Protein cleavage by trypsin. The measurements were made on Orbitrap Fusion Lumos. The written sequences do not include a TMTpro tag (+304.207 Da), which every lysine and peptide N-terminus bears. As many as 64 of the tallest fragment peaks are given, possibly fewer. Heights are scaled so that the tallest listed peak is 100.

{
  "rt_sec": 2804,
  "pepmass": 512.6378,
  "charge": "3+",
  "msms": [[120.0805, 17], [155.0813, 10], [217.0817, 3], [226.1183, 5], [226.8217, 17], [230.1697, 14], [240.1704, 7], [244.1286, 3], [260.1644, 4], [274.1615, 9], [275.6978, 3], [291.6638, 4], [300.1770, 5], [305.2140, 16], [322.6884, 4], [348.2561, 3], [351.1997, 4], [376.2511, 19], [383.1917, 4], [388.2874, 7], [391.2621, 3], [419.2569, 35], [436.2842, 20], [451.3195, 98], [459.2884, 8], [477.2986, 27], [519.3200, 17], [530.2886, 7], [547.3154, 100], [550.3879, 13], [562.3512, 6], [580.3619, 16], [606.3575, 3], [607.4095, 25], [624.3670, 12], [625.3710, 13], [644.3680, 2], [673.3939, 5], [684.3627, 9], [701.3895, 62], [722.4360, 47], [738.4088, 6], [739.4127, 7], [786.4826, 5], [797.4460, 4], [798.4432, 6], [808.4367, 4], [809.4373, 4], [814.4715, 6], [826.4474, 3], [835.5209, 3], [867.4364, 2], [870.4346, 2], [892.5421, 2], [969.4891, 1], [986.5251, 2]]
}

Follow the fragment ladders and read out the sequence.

A neutral mass of 1534.892 Da follows from the precursor at m/z 512.6378 with charge 3+.

y-ion ladder, read starting at the C-terminus, from H2O plus a proton (19.018):
y1 451.3195: +432.3017 = K(+304.21)
y2 550.3879: +99.0684 = V
y3 607.4095: +57.0216 = G
y4 722.4360: +115.0265 = a mass that would fit D
y5 835.5209: +113.0849 = L/I
y6 892.5421: +57.0212 = G
Remaining mass between the last y ion and MH+: 643.36 = an unassigned stretch

Stepping through the b ions from the N-terminus, beginning from a proton (1.007):
b1 419.2569: +418.2496 = N with the terminal +304.21
b2 547.3154: +128.0585 = Q
b3 644.3680: +97.0526 = P
b4 701.3895: +57.0215 = G
b5 814.4715: +113.0820 = L/I
b7 986.5251: +172.0536 = a gap (could be D + G, in either order)
From: last b ion; to: whole peptide (MH+ - H2O); difference: 531.36 = a gap (could be K(+304.21) + V, in either order)

Result: NQPGL<gap 115.0265>GVK, incomplete where a mass is shown. L stands for leucine or isoleucine, which have the same mass.

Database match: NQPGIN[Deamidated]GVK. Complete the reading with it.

N[Deamidated] weighs 115.027, for the gap of 115.0265.
Total: 1534.896 Da calculated, 1534.892 Da from the precursor.

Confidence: 99%
Ions assigned: [(547.3154, "b2"), (451.3195, "y1"), (701.3895, "b4"), (722.4360, "y4"), (419.2569, "b1"), (607.4095, "y3"), (519.3200, "a2"), (305.2140, "intact tag"), (550.3879, "y2"), (155.0813, "PG internal"), (684.3627, "b4-17"), (530.2886, "b2-17"), (814.4715, "b5"), (226.1183, "QP internal"), (786.4826, "a5"), (673.3939, "a4"), (797.4460, "b5-17"), (383.1917, "PGIN[Deamidated] internal"), (391.2621, "a1"), (275.6978, "y2^2+"), (835.5209, "y5"), (644.3680, "b3"), (892.5421, "y6"), (986.5251, "b7"), (969.4891, "b7-17")]